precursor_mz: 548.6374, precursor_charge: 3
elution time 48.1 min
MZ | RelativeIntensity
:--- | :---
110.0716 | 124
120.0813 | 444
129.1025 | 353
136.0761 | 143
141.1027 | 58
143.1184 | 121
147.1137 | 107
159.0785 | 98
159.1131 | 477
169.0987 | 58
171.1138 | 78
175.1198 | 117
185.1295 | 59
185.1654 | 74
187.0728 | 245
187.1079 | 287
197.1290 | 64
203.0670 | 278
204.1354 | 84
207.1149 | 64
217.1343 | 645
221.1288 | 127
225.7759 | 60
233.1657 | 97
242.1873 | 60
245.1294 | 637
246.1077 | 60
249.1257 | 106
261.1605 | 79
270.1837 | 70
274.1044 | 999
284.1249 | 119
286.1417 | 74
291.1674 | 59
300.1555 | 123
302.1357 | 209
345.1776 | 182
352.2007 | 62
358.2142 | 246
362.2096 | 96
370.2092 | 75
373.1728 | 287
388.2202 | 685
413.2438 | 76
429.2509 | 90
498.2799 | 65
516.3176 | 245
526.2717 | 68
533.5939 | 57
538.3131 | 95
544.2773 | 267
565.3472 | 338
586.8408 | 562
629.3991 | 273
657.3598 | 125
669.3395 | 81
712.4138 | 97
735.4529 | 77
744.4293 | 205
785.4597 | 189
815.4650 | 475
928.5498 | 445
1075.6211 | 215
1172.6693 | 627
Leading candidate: VSDAVPFLADLKPSGK, confident
PTMs: none
Elemental formula: C75H122N18O23
Error: -1.6 ppm
Matched intensity: 84%
Bond coverage: 14 of 15
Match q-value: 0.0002
Precursor neutral mass: 1642.890 Da
Peak annotations: imm(F) (120.0813) | y1-18 (129.1025) | int. AV-28 (143.1184) | y1 (147.1137) | int. DA-28 (159.0785) | a2 (159.1131) | b2-18 (169.0987) | int. AV (171.1138) | int. LA (185.1295) | int. DA (187.0728) | b2 (187.1079) | int. VP (197.1290) | int. SD (203.0670) | y2 (204.1354) | int. PF-28 (217.1343) | int. FL-28 (233.1657) | int. LK (242.1873) | int. PF (245.1294) | int. FL (261.1605) | int. SDA (274.1044) | b3-18 (284.1249) | int. DAV (286.1417) | y3 (291.1674) | int. LAD (300.1555) | b3 (302.1357) | a4 (345.1776) | int. PFL (358.2142) | y4-18 (370.2092) | b4 (373.1728) | y4 (388.2202) | int. LADL (413.2438) | int. PFLA (429.2509) | y5 (516.3176) | y10^2+ (538.3131) | int. PFLAD (544.2773) | y11^2+ (586.8408) | y6 (629.3991) | int. PFLADL (657.3598) | y7 (744.4293) | y8 (815.4650) | y9 (928.5498) | y10 (1075.6211) | y11 (1172.6693)

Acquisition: Enzyme: trypsin. Fragmentation type: HCD.